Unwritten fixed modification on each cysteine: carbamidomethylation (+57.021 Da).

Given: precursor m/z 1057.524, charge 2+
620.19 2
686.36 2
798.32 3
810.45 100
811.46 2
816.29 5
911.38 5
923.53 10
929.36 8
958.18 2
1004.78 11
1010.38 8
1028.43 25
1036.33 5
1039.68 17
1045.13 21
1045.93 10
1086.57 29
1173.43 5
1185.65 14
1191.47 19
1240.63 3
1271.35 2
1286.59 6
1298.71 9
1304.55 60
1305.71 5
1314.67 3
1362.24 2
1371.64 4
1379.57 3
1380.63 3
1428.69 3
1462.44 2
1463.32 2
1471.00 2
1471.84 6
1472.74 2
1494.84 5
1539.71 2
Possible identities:
  [+42.0106]-ECCQPVLVYIPPQAELR 40%
Precursor neutral mass: 2113.033 Da
Annotated peaks:
620.19  b4
798.32  b6-H2O
810.45  y7
811.46  y7 M+1
816.29  b6
911.38  b7-H2O
923.53  y8
929.36  b7
1010.38  b8-H2O
1028.43  b8
1086.57  y9
1173.43  b9-H2O
1185.65  y10
1191.47  b9
1286.59  b10-H2O
1298.71  y11
1304.55  b10
1305.71  b10 M+1
1494.84  y13

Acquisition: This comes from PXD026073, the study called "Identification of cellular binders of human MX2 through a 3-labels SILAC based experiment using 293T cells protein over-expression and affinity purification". The sample under study is from Homo sapiens. Experimental condition: strain: 293T; material: cell lysate; extract: streptavidin affinity purification. Proteolysis was carried out with trypsin. Which instrument? LTQ Orbitrap Velos. Fragments were measured at unit resolution, so match them within 0.5 m/z.